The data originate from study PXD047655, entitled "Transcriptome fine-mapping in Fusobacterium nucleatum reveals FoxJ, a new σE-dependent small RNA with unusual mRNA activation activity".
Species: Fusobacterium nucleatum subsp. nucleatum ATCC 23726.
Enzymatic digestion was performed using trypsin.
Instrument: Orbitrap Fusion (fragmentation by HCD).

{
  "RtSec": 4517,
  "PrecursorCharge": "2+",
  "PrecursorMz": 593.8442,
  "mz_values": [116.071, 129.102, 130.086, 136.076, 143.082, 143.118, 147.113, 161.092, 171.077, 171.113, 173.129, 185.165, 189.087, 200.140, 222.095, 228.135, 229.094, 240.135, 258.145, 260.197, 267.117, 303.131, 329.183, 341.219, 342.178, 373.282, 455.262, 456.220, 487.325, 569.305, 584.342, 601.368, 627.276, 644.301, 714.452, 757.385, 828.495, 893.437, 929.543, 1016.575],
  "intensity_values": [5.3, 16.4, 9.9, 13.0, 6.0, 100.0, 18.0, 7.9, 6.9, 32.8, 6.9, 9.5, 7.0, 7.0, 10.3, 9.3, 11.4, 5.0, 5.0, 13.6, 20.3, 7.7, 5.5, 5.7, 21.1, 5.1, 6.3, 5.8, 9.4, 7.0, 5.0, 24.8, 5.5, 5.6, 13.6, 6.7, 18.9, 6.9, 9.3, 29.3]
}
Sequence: AVSTNINNILK (confident)
Elemental formula: C51H91N15O17 | Calculated mass: 1185.6717 Da | Mass error: +1.8 ppm | Intensity explained: 80% | Backbone bonds with an ion: 9 of 10 | Protein's organism: Fusobacterium nucleatum | Order not shown by the fragments: A1-V2
Annotated peaks:
129.102 y1-18
130.086 y1-17
143.118 a2
147.113 y1
161.092 int(ST-28)
171.077 int(ST-18)
171.113 b2
189.087 int(ST)
200.140 int(NI-28)
228.135 int(NI)
229.094 int(NN)
240.135 b3-18
258.145 b3
260.197 y2
303.131 int(STN)
329.183 int(TNI)
341.219 int(NIL)
342.178 int(NIN)
373.282 y3
455.262 int(INNI)
456.220 int(NINN)
487.325 y4
584.342 y5-17
601.368 y5
714.452 y6
828.495 y7
929.543 y8
1016.575 y9